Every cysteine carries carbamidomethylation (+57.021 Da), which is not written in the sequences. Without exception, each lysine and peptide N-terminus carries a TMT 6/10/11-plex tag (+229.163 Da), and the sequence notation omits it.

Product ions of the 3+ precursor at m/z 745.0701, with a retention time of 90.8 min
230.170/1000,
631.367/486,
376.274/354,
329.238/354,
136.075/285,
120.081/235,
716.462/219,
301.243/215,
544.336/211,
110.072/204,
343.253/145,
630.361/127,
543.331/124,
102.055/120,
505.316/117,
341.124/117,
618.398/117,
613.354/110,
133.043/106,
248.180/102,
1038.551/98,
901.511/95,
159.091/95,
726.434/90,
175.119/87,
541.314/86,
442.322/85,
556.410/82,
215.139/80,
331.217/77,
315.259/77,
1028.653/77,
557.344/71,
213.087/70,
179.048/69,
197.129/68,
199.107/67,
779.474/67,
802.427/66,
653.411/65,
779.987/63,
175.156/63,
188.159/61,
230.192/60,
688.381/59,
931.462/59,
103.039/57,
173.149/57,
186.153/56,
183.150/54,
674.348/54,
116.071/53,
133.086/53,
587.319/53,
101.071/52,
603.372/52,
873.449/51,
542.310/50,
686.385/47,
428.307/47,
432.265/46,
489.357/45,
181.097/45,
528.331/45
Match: VPDFNENCPTIVLEK, 99%
PTMs: only the fixed ones
Calculated mass: 2232.1866 Da
Bonds covered: 9 of 14
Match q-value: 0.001
From protein: Desmoglein 3 (DSG3, F6ZT82)
Position in protein: 485-499
Peak labels: 102.055 E immonium, 120.081 F immonium, 133.043 C(cam) immonium, 230.170 tag ion, 301.243 a1, 329.238 b1, 376.274 y1, 505.316 y2, 541.314 b3, 618.398 y3, 688.381 b4, 802.427 b5, 931.462 b6, 1028.653 y7

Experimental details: Sample from Equus caballus. Sample conditions: material: saliva; mixed conditions: acute abdominal disease and healthy horses with pooled internal standard. Protease for the digest: trypsin. Data were collected on Q Exactive Plus.